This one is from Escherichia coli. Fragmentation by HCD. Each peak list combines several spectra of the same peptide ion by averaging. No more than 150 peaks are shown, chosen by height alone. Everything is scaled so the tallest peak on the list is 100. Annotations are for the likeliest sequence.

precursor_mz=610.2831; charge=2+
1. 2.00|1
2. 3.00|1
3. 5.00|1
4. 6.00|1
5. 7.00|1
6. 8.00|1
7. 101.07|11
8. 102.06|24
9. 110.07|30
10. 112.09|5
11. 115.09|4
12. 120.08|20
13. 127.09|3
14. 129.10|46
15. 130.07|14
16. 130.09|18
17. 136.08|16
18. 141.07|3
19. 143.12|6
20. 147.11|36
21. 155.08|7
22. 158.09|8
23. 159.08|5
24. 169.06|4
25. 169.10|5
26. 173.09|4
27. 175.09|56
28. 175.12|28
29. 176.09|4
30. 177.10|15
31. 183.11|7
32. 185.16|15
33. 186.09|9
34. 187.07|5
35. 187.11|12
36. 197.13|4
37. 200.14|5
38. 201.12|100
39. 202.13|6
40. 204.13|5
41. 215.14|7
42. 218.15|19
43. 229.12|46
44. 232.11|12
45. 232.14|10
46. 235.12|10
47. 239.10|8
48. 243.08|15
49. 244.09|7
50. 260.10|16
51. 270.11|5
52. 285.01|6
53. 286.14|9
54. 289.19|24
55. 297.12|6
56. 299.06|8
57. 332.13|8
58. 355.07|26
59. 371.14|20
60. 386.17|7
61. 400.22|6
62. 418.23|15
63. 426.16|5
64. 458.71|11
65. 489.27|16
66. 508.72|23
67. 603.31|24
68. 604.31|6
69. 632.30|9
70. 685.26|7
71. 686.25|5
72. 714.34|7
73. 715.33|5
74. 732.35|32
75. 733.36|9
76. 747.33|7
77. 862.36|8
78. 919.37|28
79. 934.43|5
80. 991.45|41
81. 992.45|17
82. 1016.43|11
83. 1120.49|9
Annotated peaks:
y1 +K	147.11
y2 +A	218.15
y3 +A	289.19
y4 +E	418.23
y5 +A	489.27
y6 +N	603.31
y7 +E	732.35
y8 +W(+15.99)	934.43
y9 +G	991.45
y10 +E	1120.49
b2 +VE	229.12
b3 +G	286.14
y1-H2O	129.10
y1-NH3	130.09
y2-H2O	200.14
y4-H2O	400.22
y7-H2O	714.34
y8-H2O^2	458.71
a2	201.12
NAEA internal	386.17
immonium E	102.06
a2 iso1	202.13
y6 iso1	604.31
y7 iso1	733.36
y9 iso1	992.45
Putative IDs:
- VEGW(+15.99)ENAEAAK - almost certain, 99%
Modified residues: oxidation on W4 | Calculated mass: 1218.5517 Da | Matched intensity: 48% | Backbone bonds with an ion: 10 of 10 | Organism: Escherichia coli | Order not shown by the fragments: none